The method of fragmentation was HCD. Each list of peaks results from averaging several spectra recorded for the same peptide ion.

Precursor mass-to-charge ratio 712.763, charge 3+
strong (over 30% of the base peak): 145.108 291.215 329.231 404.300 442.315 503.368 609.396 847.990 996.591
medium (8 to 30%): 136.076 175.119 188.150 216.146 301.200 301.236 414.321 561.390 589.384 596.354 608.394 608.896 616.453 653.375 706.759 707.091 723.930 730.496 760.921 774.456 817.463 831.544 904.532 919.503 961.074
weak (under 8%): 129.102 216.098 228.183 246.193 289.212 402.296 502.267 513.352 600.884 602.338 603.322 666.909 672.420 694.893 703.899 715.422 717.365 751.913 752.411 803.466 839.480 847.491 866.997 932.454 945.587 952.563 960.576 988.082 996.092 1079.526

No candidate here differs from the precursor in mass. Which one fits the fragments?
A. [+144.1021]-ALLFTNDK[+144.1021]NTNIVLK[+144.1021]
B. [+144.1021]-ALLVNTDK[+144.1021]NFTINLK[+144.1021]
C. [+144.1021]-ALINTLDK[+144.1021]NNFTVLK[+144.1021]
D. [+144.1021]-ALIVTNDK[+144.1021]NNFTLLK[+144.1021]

Candidate A: [+144.1021]-ALLFTNDK[+144.1021]NTNIVLK[+144.1021]. Count the b and y ions that match: 25 for A, 9 for B, 11 for C and 9 for D.

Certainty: firm
Assignments:
ion	m/z
cleaved tag	145.108
a1	188.150
internal TN	216.098
b1	216.146
y1	291.215
a2	301.236
b2	329.231
y2	404.300
a3	414.321
b3	442.315
y3	503.368
a4	561.390
b4	589.384
b8^2	596.354
y8-17^2	600.884
internal K[+144.1021]NTN	602.338
internal TNDK[+144.1021]	603.322
y8^2	609.396
y4	616.453
b9^2	653.375
y9^2	666.909
b5-18	672.420
b10-18^2	694.893
b10^2	703.899
parent-18^3	706.759
parent-17^3	707.091
y10-17^2	715.422
y10^2	723.930
y5	730.496
b11-18^2	751.913
b11-17^2	752.411
b11^2	760.921
y11^2	774.456
b12^2	817.463
y6	831.544
y12-17^2	839.480
y12^2	847.990
b13^2	866.997
y13^2	904.532
b7	919.503
y7	945.587
y14-17^2	952.563
y14^2	961.074